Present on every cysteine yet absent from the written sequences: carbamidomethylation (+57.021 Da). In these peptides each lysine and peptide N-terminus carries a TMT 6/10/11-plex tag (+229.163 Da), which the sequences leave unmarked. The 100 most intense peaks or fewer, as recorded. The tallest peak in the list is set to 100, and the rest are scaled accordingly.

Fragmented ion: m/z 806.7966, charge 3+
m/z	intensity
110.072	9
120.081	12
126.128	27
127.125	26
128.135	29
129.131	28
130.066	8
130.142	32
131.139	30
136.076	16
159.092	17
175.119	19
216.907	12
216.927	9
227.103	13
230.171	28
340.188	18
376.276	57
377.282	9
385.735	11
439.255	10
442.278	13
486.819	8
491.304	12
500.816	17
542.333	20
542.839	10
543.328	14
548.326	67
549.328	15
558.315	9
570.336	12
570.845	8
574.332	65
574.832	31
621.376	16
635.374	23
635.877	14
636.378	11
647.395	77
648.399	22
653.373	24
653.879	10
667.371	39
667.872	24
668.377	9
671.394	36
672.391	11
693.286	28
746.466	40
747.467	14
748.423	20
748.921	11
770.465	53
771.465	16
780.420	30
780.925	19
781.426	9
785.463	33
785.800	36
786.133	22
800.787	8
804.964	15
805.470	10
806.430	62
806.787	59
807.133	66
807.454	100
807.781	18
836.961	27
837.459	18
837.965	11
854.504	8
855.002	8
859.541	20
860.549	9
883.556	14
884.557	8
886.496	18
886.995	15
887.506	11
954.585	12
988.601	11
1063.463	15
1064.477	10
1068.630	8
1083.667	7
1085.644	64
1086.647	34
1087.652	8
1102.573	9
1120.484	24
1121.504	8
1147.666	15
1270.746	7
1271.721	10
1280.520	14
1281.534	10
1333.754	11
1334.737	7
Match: KNEGLM(+15.99)WPELVVGDK, 0.99
Calculated mass: 2417.3597 Da
Share of listed intensity explained: 56%
Bond coverage: 10 of 14
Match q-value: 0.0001
From protein: NudC domain-containing protein 1 (Nudcd1, A0A9K3Y8F7)
Residues: 348-362
Precursor neutral mass: 2417.368 Da
Matched peaks:
647.395	y4
548.326	y3
574.332	b6^2
1085.644	y8
376.276	y1
746.466	y5
667.371	b7^2
785.800	prec-64^3 M+1
1086.647	y8 M+1
785.463	prec-64^3
130.142	tag reporter
574.832	b6^2 M+1
780.420	b9^2
131.139	tag reporter
128.135	tag reporter
129.131	tag reporter
230.171	whole tag
126.128	tag reporter
836.961	b10^2
127.125	tag reporter
667.872	b7^2 M+1
786.133	prec-64^3 M+2
648.399	y4 M+1
859.541	y6
780.925	b9^2 M+1
886.496	b11^2
340.188	int PEL
837.459	b10^2 M+1
500.816	b5^2
159.092	W immonium
1147.666	b6
886.995	b11^2 M+1
549.328	y3 M+1
543.328	y8^2
747.467	y5 M+1
227.103	int PE
491.304	y2
988.601	y7
837.965	b10^2 M+2
1333.754	b7
439.255	int PELV
1271.721	y9
668.377	b7^2 M+2
377.282	y1 M+1
781.426	b9^2 M+2
860.549	y6 M+1
1087.652	y8 M+2
1068.630	y8-17
800.787	prec-18^3
1083.667	b6-64

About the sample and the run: Sample organism: Rattus norvegicus. The sample: material: adenohypophysis; multiplexed conditions: negative control and GnRH (gonadorelin) treated. The protease here was trypsin. The spectra come from Q Exactive HF, and fragmentation was by HCD.